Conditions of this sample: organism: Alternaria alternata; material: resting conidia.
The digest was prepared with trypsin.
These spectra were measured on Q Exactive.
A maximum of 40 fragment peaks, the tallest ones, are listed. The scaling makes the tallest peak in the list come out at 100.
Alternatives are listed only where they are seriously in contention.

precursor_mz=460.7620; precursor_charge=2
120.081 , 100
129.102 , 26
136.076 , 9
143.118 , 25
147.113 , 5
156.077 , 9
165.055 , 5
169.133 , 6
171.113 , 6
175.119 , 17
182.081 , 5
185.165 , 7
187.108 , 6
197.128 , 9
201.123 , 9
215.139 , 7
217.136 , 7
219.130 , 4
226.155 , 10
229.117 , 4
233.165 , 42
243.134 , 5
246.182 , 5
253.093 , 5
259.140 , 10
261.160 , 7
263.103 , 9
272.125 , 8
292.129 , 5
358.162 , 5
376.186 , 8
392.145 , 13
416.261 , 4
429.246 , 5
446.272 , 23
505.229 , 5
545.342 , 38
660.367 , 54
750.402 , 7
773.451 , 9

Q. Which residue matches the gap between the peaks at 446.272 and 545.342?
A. Gap: 99.070 | Match: valine (V) | Residue mass: 99.068

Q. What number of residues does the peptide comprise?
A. 8 residues long.

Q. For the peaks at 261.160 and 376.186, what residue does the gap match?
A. The peaks are 115.026 apart, matching aspartate (D) with residue mass 115.027.

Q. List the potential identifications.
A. FLDVGLTR, probability 99%

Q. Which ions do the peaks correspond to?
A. 175.119 is y1+, 446.272 is y4+, 545.342 is y5+, 660.367 is y6+, 773.451 is y7+, 261.160 is b2+, 376.186 is b3+, 259.140 is y2-NH3+, 429.246 is y4-NH3+, 233.165 is a2+, 143.118 is internal-GL-CO, 171.113 is internal-GL, 197.128 is internal-LT-H2O, 201.123 is internal-LD-CO, 215.139 is internal-LT, 229.117 is internal-LD, 272.125 is internal-DVG, 120.081 is immonium F